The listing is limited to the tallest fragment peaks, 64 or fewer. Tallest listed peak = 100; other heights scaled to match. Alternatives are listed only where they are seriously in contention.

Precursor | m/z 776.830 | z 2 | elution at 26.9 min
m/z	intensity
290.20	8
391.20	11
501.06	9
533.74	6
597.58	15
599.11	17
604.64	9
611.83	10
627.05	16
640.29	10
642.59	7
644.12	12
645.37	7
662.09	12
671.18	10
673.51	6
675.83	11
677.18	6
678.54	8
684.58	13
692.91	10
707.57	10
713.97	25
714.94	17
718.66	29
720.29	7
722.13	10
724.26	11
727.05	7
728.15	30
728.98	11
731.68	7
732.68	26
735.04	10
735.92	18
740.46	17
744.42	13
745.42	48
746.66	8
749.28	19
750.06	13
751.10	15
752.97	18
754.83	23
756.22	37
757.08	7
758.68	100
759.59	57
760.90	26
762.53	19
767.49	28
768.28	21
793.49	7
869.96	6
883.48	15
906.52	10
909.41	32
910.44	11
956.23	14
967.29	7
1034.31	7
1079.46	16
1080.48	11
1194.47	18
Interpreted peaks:
y2 290.20
y3 391.20
y7 909.41
y9 1079.46
y10 1194.47
b6 644.12
b9 1034.31
b7-NH3 756.22
b7-NH3 M+1 757.08
y7 M+1 910.44
y9 M+1 1080.48
Best hit: DNEDGLENFQTDR
Certainty: 99%
Other candidates: none close
Modified residues: none; Elemental formula: C62H93N19O28; Backbone bonds with an ion: 6 of 12; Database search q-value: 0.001; Source protein: LexA repressor (lexA, A0AAC9QWZ5); Position in protein: 73-85; Organism: Eubacterium limosum; Residues whose order the peaks leave open: D1-E3, G5-L6, E7-F9, D12-R13

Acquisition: The analysed material came from Eubacterium limosum. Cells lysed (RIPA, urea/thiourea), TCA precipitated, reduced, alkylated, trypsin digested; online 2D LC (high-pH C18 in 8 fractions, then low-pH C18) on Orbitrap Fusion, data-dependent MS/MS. The sample: strain: ATCC 8486; genome: CP019962.1; material: cells; treatment: gamma-butyrobetaine as growth substrate; dose: 50 mM; medium: defined anaerobic low salt medium. Digested with trypsin. Spectra were acquired on Orbitrap Fusion. Fragment m/z values are accurate only to about 0.5.